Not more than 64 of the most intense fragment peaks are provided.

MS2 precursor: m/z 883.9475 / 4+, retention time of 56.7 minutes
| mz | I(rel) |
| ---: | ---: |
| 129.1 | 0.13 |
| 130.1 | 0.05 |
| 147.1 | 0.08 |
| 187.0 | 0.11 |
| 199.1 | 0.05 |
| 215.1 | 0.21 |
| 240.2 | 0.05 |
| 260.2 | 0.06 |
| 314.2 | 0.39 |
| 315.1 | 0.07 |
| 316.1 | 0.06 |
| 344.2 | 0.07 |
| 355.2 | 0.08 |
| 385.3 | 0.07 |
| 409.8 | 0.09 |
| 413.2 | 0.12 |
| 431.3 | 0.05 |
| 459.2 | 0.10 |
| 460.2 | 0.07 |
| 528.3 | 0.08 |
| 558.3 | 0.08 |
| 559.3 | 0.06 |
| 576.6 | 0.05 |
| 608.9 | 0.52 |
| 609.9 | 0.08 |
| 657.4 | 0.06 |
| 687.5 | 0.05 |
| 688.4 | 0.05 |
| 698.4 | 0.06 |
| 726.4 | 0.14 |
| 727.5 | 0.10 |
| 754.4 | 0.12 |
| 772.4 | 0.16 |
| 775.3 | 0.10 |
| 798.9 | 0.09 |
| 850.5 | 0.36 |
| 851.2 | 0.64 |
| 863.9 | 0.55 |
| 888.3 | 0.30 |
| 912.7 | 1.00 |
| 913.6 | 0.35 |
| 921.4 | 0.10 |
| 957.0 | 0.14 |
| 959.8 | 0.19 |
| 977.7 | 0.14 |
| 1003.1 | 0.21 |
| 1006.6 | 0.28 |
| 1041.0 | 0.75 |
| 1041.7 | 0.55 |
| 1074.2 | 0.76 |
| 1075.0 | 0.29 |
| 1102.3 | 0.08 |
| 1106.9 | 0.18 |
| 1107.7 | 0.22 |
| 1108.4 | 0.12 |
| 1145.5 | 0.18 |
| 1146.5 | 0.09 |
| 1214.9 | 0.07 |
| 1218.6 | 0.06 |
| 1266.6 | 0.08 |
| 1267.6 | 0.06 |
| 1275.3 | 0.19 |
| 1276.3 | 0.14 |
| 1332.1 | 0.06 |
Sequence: VDVVDEDVLPEKNQEPPALARPDPGLSSSTTEK
ID confidence: 99%
Mods: none
Formula: C151H246N40O57
Theoretical neutral mass: 3531.7581 Da
Explained intensity: 60%
Bonds covered: 15 of 32
From protein: Zinc finger protein 185 (Zfp185, D7EYE4)
Residues: 214-246
Measured neutral mass: 3531.761 Da
Stretches of unproven order: P10-E11, K12-E15, P17-R21, P22-D23, P24-E32
Explained peaks:
  129.1 y1-H2O
  147.1 y1
  187.0 a2
  215.1 b2
  314.2 b3
  385.3 a4
  413.2 b4
  528.3 b5
  576.6 y17^3
  608.9 y18^3
  657.4 b6
  754.4 b7-H2O
  772.4 b7
  775.3 y22^3
  850.5 y24^3
  863.9 y17^2
  888.3 y25^3
  912.7 y18^2
  921.4 y26^3
  959.8 y27^3
  1006.6 y10
  1041.0 y20^2 or y29^3
  1074.2 y30^3
  1106.9 y31^3
  1145.5 y32^3
  1218.6 y12
  1275.3 y24^2

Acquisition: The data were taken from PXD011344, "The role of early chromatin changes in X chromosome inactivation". Derived from Mus musculus. Sample conditions: strain: TX1072 female embryonic stem cell line or derived clone; material: embryonic stem cell nuclear extract; extract: anti-FLAG immunoprecipitation, on-bead digest. The peptides result from digestion with trypsin. Fragmentation by HCD; spectra measured on Orbitrap Fusion. Fragment masses are of low resolution, good to about 0.5 m/z.